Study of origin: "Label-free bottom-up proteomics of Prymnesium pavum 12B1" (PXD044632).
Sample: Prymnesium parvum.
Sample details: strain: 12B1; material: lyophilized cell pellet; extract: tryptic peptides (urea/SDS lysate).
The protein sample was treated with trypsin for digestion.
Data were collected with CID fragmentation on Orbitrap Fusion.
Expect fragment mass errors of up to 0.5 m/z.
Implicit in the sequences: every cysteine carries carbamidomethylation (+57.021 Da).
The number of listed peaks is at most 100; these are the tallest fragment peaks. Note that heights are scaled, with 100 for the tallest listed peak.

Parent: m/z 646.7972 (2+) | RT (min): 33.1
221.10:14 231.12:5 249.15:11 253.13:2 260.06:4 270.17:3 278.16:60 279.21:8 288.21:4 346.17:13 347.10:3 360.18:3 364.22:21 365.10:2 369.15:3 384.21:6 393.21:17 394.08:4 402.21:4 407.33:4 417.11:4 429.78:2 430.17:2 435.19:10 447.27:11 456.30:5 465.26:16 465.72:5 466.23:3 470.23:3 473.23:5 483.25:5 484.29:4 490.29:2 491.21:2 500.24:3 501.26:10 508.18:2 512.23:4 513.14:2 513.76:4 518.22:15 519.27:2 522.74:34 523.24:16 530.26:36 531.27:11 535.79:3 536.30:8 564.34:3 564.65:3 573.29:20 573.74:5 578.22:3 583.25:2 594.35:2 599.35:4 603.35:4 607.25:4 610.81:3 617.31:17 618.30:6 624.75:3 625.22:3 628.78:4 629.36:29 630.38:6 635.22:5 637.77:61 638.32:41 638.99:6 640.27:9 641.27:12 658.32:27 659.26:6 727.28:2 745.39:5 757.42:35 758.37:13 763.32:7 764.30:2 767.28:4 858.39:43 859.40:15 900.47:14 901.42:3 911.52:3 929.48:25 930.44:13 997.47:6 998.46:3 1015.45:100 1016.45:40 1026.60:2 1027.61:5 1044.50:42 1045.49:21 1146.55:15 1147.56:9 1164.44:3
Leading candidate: FTDATVQHDMK, 0.99
Calculated mass: 1291.5867 Da
Matched intensity: 75%
Cleavages seen: 10 of 10
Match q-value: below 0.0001
Measured neutral mass: 1291.580 Da
Order not fixed by the main ion series: none
Peaks accounted for: y2 278.16; y3 393.21; y4 530.26; y5 658.32; y6 757.42; y7 858.39; y8 929.48; y8++ 465.26; y9 1044.50; y9++ 522.74; y10++ 573.29; b2 249.15; b3 364.22; b4 435.19; b5 536.30; b7 763.32; b8 900.47; b9 1015.45; b10 1146.55; y4-H2O 512.23; y5-H2O 640.27; y5-NH3 641.27; y8-H2O 911.52; b2-H2O 231.12; b3-H2O 346.17; b4-H2O 417.11; b5-H2O 518.22; b6-H2O 617.31; b7-H2O 745.39; b9-H2O 997.47; a2 221.10; prec-H2O++ 637.77; b3 M+1 365.10; y3 M+1 394.08; b5-H2O M+1 519.27; y4 M+1 531.27; b6-H2O M+1 618.30; y5 M+1 659.26; y6 M+1 758.37; b7 M+1 764.30; y7 M+1 859.40; b8 M+1 901.42; y8 M+1 930.44; b9 M+1 1016.45; y9 M+1 1045.49; b10 M+1 1147.56